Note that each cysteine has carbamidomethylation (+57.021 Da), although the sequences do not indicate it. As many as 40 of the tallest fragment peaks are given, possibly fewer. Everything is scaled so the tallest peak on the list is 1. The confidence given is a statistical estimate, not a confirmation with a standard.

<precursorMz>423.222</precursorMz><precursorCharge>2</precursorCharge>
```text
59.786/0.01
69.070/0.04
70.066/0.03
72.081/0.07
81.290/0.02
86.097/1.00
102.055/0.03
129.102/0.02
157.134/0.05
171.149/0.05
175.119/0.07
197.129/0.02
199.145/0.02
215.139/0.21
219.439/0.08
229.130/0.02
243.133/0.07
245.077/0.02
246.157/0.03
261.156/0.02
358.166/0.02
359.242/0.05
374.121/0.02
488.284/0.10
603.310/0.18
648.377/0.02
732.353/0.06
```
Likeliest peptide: IEDEIAR, 0.99
Calculated monoisotopic mass: 844.4290 Da
Intensity explained: 81%
Backbone bonds with an ion: 6 of 6
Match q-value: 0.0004
Neutral mass: 844.429 Da
Order not shown by the fragments: none
Peak annotations: immonium L/I 86.097, immonium E 102.055, y1+ 175.119, a2+ 215.139, y2-NH3+ 229.130, b2+ 243.133, ED internal 245.077, y2+ 246.157, b3+ 358.166, y3+ 359.242, EDE internal 374.121, y4+ 488.284, y5+ 603.310, y6+ 732.353

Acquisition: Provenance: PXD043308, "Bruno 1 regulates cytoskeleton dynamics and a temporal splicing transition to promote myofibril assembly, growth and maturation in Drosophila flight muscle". The sample was obtained from Drosophila melanogaster. Peptides were produced with trypsin as the protease. Fragmentation by HCD; spectra measured on Q Exactive HF.